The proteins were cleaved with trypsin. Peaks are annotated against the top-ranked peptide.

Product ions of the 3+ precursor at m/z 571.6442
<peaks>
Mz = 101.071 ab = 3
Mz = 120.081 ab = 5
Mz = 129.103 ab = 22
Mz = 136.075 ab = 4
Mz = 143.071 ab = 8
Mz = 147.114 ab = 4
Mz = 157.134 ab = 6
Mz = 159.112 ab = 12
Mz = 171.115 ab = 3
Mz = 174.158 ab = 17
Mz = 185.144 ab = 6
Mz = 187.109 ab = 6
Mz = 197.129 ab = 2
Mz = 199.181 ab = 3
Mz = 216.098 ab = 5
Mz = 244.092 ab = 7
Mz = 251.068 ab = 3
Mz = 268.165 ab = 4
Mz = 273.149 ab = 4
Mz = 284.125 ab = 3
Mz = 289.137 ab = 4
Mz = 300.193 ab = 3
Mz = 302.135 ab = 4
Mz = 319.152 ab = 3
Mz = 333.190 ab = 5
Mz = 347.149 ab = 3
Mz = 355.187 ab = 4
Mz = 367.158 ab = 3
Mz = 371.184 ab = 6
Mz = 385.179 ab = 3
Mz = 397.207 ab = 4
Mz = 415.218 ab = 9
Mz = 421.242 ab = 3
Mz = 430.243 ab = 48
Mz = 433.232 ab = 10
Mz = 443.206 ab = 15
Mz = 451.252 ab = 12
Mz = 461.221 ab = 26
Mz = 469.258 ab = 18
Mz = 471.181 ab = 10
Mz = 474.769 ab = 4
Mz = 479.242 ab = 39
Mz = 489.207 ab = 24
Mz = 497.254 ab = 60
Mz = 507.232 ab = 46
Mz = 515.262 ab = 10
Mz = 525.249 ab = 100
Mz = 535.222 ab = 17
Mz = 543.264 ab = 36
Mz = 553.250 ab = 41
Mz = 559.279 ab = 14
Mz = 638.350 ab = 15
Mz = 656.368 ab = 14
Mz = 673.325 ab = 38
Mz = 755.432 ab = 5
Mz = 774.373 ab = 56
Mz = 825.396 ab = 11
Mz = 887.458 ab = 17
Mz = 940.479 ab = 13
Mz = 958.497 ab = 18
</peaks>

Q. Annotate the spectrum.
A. 333.19 (y3) | 430.24 (y4) | 559.28 (y5) | 673.33 (y6) | 774.37 (y7) | 887.46 (y8) | 958.50 (y9) | 244.09 (b2) | 656.37 (b6) | 755.43 (b7) | 940.48 (y9-H2O) | 638.35 (b6-H2O) | 101.07 (a1) | 216.10 (a2) | 284.13 (int. DSV-H2O) | 300.19 (int. SVL) | 302.14 (int. DSV) | 415.22 (int. DSVL)

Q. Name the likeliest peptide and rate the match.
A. QDSVLLVALTNEPSAR
Confidence: very strong, 99%

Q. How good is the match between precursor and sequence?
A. Against the calculated m/z of 571.6441, the error is +0.2 ppm.

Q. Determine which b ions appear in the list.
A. b2, b6 and b7.

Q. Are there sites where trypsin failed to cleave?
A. Zero.

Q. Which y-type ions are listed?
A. y3, y4, y5, y6, y7, y8 and y9.